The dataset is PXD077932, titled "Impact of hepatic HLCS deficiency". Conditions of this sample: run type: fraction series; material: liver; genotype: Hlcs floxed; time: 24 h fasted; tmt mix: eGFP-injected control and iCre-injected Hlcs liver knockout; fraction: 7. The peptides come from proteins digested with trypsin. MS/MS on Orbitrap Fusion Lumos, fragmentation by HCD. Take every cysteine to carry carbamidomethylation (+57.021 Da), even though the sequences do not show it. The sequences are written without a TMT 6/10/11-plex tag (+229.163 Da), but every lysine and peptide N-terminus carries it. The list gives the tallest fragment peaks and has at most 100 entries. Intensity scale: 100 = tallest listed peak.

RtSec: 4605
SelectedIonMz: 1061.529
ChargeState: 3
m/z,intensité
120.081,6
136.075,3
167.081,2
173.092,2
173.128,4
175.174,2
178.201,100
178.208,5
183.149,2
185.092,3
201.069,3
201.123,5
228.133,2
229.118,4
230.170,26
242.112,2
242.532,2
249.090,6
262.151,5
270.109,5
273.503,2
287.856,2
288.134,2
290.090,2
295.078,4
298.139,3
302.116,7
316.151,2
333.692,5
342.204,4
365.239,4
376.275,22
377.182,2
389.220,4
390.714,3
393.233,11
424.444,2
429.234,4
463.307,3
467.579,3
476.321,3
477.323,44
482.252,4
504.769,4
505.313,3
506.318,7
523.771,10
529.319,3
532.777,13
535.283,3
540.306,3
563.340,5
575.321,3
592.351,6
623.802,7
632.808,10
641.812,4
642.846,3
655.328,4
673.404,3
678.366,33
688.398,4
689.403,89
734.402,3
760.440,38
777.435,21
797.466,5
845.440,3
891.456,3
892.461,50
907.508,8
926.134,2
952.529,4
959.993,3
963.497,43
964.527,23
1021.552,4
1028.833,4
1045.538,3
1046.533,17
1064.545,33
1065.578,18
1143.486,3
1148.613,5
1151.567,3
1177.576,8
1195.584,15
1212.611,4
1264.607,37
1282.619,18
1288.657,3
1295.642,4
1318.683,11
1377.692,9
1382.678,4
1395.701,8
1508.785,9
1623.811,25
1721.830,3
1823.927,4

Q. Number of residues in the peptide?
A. The peptide has 25 residues.

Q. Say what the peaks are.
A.
376.275: y1
477.323: y2
592.351: y3
689.403: y4
760.440: y5
907.508: y6
964.527: y7
1065.578: y8
1212.611: y9
393.233: b1
506.318: b2
563.340: b3
678.366: b4
777.435: b5
892.461: b6
963.497: b7
1064.545: b8
1195.584: b9
1282.619: b10
1395.701: b11
1508.785: b12
1623.811: b13
1823.927: b15
575.321: y3-NH3
1148.613: y9-CH4SO
1295.642: y10-CH4SO
1382.678: y11-CH4SO
1046.533: b8-H2O
1177.576: b9-H2O
1264.607: b10-H2O
1377.692: b11-H2O
365.239: a1
173.092: int(AT)
173.128: int(SI-CO)
201.123: int(SI)
229.118: int(LD)
249.090: int(M[Oxidation]T)
295.078: int(M[Oxidation]M[Oxidation])
298.139: int(DIS-H2O)
316.151: int(DIS)
342.204: int(ILD)
377.182: int(TGFA)
429.234: int(SILD)
120.081: Imm-F
136.075: Imm-Y
230.170: cleaved tag

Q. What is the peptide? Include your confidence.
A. YLGDVDATMSILDISM[Oxidation]M[Oxidation]TGFAPDTK 0.99

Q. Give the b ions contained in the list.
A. b1, b2, b3, b4, b5, b6, b7, b8, b9, b10, b11, b12, b13 and b15.